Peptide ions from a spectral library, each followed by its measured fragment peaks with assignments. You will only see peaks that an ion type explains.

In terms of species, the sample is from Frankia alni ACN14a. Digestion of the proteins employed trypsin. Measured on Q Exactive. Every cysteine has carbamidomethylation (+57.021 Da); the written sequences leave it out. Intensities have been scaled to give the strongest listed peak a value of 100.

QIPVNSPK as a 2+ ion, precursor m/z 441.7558
70.066	36	immonium P
84.045	15	immonium Q-17
84.081	13	immonium K-17
86.097	36	immonium L/I
101.071	12	a1
129.102	33	y1-18
130.086	18	y1-17
147.113	42	y1
169.134	28	internal PV-28
197.128	72	internal PV
214.155	100	a2
224.139	24	b2-18
242.149	18	b2
244.165	17	y2
321.185	67	y6^2
398.203	17	internal PVNS
445.242	23	y4
544.308	14	y5
641.363	93	y6
Estimated confidence: high

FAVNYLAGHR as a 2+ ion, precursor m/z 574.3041
86.097	80	immonium L/I
110.072	57	immonium H
112.087	12	immonium R-17
120.081	100	immonium F
136.076	50	immonium Y
143.118	48	internal AV-28
158.091	10	y1-17
171.113	25	internal AV
175.119	81	y1
191.118	52	a2
214.119	18	internal VN
219.113	88	b2
369.199	24	y3
440.237	50	y4
553.322	47	y5
716.384	43	y6
830.427	81	y7
929.498	33	y8
Estimated confidence: high

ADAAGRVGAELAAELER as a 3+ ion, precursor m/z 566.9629
143.082	8	internal AA
159.077	30	a2
175.119	39	y1
185.128	8	internal LA
187.071	46	b2
258.109	23	b3
304.163	9	y2
417.247	21	y3
546.288	28	y4
617.325	66	y5
685.874	44	y13^2
688.363	59	y6
721.393	51	y14^2
751.391	17	b9-18
756.910	100	y15^2
801.445	15	y7
814.425	22	y16^2
880.428	9	b10-18
898.438	49	b10
Estimated confidence: high

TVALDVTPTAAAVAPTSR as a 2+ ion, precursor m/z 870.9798
173.129	21	a2
175.119	6	y1
201.123	26	b2
272.160	31	b3
300.155	13	internal ALD
316.150	4	internal DVT
399.226	7	internal VALD
460.252	13	y4
482.260	13	b5-18
500.272	15	b5
531.288	14	y5
581.329	5	b6-18
630.362	5	y6
701.395	9	y7
772.432	9	y8
1041.569	100	y11
1142.618	45	y12
1241.687	14	y13
1356.716	22	y14
Estimated confidence: high